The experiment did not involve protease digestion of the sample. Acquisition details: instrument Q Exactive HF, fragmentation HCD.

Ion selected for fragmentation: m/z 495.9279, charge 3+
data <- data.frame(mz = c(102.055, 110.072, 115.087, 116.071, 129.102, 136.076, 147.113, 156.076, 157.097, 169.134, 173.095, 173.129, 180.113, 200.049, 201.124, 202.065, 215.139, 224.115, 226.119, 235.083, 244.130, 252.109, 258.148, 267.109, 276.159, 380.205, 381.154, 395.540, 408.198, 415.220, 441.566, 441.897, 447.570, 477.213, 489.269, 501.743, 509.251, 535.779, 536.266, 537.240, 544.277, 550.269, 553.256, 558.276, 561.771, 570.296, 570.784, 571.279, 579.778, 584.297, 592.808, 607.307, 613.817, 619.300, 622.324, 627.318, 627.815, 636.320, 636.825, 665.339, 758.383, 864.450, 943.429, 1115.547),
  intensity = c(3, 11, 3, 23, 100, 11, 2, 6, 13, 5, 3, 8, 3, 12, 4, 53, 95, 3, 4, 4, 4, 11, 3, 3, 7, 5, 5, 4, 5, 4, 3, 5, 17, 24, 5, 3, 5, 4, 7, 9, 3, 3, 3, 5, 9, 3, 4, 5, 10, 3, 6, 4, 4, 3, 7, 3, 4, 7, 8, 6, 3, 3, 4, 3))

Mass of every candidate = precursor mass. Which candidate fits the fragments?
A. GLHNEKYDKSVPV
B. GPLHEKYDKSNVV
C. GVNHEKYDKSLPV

C, which is GVNHEKYDKSLPV.

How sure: 99%
Peak labels:
102.055	imm(E)
110.072	imm(H)
129.102	a2
136.076	imm(Y)
157.097	b2
173.129	int. SL-CO
201.124	int. SL
215.139	y2
224.115	int. NH-CO
244.130	int. DK
252.109	int. NH
267.109	int. HE
380.205	a4
381.154	int. NHE
408.198	b4
536.266	b9++
537.240	b5
570.784	b10-H2O++
579.778	b10++
627.318	b11-H2O++
627.815	b11-NH3++
636.320	b11++
636.825	b11++ iso1
665.339	b6
943.429	b8